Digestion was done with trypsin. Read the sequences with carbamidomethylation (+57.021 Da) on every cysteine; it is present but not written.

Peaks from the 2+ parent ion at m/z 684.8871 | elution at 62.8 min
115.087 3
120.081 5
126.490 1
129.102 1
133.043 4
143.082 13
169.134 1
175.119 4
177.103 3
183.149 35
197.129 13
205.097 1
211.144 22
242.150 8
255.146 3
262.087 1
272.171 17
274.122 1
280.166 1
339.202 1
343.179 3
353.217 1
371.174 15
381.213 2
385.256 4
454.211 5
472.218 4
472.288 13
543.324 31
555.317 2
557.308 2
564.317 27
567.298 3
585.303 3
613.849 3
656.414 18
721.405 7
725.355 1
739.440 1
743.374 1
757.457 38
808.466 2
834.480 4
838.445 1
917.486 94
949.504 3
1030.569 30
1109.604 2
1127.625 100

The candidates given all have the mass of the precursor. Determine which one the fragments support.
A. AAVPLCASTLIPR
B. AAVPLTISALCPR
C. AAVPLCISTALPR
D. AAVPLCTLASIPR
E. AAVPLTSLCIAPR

D fits best. Matched b and y ions stand at 12 for A, 10 for B, 12 for C, 15 for D and 10 for E.

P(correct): 0.99
Annotated peaks:
m/z 175.119: y1
m/z 272.171: y2
m/z 385.256: y3
m/z 472.288: y4
m/z 543.324: y5
m/z 656.414: y6
m/z 757.457: y7
m/z 917.486: y8
m/z 1030.569: y9
m/z 1127.625: y10
m/z 564.317: y10^2
m/z 613.849: y11^2
m/z 143.082: b2
m/z 242.150: b3
m/z 339.202: b4
m/z 255.146: y2-NH3
m/z 739.440: y7-H2O
m/z 1109.604: y10-H2O
m/z 115.087: a2
m/z 169.134: int(VP-CO)
m/z 183.149: int(PL-CO)
m/z 197.129: int(VP)
m/z 211.144: int(PL)
m/z 262.087: int(CT)
m/z 274.122: int(LC)
m/z 371.174: int(PLC)
m/z 585.303: int(PLCTL)
m/z 133.043: imm(C(cam))